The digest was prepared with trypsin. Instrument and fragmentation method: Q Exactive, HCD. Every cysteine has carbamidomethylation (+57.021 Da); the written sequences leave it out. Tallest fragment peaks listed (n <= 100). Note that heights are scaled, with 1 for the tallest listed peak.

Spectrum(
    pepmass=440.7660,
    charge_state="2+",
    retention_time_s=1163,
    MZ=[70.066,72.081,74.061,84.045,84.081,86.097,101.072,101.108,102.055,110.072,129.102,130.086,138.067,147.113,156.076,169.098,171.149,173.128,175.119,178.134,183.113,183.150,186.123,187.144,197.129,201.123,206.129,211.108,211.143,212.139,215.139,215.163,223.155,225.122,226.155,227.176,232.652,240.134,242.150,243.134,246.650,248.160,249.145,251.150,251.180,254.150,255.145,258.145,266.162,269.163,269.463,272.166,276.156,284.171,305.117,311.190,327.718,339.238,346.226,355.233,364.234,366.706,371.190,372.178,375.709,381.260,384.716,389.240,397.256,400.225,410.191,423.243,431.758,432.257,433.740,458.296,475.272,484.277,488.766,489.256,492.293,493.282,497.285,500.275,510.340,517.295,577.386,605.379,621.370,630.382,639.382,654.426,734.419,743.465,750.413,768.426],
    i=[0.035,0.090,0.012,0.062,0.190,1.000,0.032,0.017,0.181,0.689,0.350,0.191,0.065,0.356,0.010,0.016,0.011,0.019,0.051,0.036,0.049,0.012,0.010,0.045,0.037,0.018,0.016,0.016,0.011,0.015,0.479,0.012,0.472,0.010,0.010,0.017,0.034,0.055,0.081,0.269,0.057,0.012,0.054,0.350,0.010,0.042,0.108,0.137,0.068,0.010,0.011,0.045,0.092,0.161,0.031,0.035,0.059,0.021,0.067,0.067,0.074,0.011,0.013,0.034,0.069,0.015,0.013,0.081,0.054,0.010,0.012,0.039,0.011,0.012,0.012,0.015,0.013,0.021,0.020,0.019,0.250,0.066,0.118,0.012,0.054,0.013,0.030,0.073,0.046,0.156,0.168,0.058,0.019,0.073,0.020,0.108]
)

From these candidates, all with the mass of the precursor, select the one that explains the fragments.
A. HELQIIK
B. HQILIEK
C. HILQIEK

Option: C; peptide: HILQIEK.

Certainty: 0.99
Peak assignments: [(147.113, "y1"), (276.156, "y2"), (389.240, "y3"), (517.295, "y4"), (630.382, "y5"), (743.465, "y6"), (251.150, "b2"), (364.234, "b3"), (492.293, "b4"), (246.650, "b4²⁺"), (605.379, "b5"), (734.419, "b6"), (129.102, "y1-H2O"), (130.086, "y1-NH3"), (258.145, "y2-H2O"), (500.275, "y4-NH3"), (346.226, "b3-H2O"), (223.155, "a2"), (577.386, "a5"), (431.758, "prec-H2O²⁺"), (432.257, "prec-NH3²⁺"), (227.176, "int. IL"), (242.150, "int. LQ"), (355.233, "int. ILQ"), (371.190, "int. QIE"), (484.277, "int. LQIE"), (84.045, "immonium E-H2O"), (84.081, "immonium K-NH3"), (86.097, "immonium L/I"), (101.072, "immonium Q"), (101.108, "immonium K"), (102.055, "immonium E"), (110.072, "immonium H")]
Apparently also in the isolation window: LEELLHK, 2+, precursor 441.26. Ions: b2 243.134, y2 284.171, b3 372.178, y3 397.256, y4 510.340, y5 639.382, y6 768.426